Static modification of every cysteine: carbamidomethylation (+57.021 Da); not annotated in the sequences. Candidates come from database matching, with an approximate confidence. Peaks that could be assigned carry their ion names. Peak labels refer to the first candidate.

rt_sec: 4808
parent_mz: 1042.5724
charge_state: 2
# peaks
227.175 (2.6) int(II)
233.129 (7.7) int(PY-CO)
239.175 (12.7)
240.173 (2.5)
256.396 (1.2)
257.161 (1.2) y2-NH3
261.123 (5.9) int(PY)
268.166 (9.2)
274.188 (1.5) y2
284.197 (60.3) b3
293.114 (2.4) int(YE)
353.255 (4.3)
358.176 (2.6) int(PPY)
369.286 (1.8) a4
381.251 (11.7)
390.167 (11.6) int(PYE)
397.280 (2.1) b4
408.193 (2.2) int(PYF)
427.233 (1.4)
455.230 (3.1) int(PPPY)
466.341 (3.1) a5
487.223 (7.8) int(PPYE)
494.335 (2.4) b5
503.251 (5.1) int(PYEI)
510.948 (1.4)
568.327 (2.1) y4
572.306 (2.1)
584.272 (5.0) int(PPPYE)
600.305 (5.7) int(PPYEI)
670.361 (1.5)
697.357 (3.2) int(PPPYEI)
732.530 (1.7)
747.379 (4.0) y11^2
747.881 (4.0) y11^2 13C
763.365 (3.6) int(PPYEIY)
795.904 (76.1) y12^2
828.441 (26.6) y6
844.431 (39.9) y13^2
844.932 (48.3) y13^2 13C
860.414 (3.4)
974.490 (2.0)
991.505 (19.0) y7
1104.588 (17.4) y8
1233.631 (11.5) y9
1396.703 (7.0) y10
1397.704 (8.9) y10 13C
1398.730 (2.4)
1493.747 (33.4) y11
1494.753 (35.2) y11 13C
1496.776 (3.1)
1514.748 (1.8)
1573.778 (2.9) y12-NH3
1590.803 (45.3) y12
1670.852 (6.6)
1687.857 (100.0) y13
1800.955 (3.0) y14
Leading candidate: GIILPPPYEIYPYFFVR, 99%
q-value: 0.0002
Source protein: Basic juvenile hormone-suppressible protein 2-like (LOC113516016, A0A6J1WMG8)
Neutral mass: 2083.130 Da

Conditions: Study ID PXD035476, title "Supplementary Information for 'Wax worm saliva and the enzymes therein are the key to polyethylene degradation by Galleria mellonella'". Sample origin: Galleria mellonella. Protein digestion was performed with trypsin. Spectra from Q Exactive HF.